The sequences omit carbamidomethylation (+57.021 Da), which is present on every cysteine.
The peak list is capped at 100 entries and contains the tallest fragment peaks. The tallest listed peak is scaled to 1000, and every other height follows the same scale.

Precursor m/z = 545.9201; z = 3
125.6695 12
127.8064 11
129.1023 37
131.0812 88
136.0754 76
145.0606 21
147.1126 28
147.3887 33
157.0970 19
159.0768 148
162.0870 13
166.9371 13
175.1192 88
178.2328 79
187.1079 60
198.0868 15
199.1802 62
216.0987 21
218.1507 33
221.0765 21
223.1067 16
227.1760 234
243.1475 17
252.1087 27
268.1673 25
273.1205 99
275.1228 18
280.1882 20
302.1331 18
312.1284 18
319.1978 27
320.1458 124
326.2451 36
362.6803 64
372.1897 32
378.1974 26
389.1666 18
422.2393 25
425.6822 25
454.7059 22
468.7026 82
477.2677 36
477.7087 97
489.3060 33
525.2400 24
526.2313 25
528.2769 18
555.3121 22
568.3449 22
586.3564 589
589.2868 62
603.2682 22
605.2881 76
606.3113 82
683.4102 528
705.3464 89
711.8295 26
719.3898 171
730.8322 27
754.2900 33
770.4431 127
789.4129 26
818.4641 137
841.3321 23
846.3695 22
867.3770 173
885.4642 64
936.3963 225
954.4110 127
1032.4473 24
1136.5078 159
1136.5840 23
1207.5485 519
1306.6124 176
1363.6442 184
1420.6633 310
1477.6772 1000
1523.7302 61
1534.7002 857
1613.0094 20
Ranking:
- TGGGGVASWSESNRDR [secure, 99%]
Mods: none; Molecular formula: C65H102N24O26; Backbone bonds with an ion: 9 of 15; Neutral mass: 1634.738 Da; Order not fixed by the main ion series: W9-D15
Labelled peaks:
mz,ion
175.12,y1
525.24,y8²⁺
1136.51,y9
1207.55,y10
1306.61,y11
1363.64,y12
1420.66,y13
1477.68,y14
1534.70,y15
159.08,b2
216.10,b3
273.12,b4
846.37,y7-NH3
1032.45,y8-NH3
730.83,y14-NH3²⁺
198.09,b3-H2O
312.13,b5-H2O
131.08,a2
129.10,GV-CO internal
157.10,GV internal

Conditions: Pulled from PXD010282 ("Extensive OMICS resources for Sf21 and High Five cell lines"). Species listed for the study: Spodoptera frugiperda and Trichoplusia ni. Sample details: strain: High Five; material: cells; extract: tryptic peptides, high pH reversed-phase prefractionated; method: MaxQuant Andromeda peak list, HCD FTMS. Protein digestion was performed with trypsin. Fragment peaks have been charge-reduced to 1+ wherever their charge could be determined.